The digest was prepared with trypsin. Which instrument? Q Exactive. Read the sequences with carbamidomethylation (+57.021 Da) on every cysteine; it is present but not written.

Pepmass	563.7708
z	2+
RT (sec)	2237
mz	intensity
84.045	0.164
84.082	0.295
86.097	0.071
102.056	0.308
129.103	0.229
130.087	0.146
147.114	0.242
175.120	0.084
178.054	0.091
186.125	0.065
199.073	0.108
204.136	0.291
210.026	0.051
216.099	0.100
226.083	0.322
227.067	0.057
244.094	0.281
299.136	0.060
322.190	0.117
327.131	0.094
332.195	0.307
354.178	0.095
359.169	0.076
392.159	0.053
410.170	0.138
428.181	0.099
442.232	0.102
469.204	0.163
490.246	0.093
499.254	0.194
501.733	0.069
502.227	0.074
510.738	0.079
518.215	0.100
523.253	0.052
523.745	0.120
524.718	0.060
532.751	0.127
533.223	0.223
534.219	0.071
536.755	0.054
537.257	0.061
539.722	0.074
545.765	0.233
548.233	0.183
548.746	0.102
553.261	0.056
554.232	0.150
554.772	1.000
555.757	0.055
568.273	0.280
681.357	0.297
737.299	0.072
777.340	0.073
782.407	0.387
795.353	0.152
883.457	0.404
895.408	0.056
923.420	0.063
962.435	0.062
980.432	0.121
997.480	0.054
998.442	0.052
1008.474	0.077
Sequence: ENTTIVDGAGK and a sodium ion in place of a proton (+21.982 Da), position not fixed by the fragments (confidence 0.90)
Explained peaks: 554.772 [prec-H2O^2], 883.457 [y9], 782.407 [y8], 226.083 [b2-H2O], 102.056 [a1], 332.195 [y4], 681.357 [y7], 84.082 [Imm-K-NH3], 204.136 [y2], 244.094 [b2], 568.273 [y6], 147.114 [y1], 129.103 [y1-H2O], 499.254 [y10^2], 84.045 [Imm-E-H2O], 469.204 [y5], 795.353 [b7], 130.087 [y1-NH3], 980.432 [b10], 442.232 [y9^2], 216.099 [a2], 428.181 [b4-H2O], 327.131 [b3-H2O], 490.246 [y10-H2O^2], 777.340 [b7-H2O], 86.097 [Imm-L/I], 186.125 [y2-H2O], 923.420 [b9], 227.067 [b2-NH3]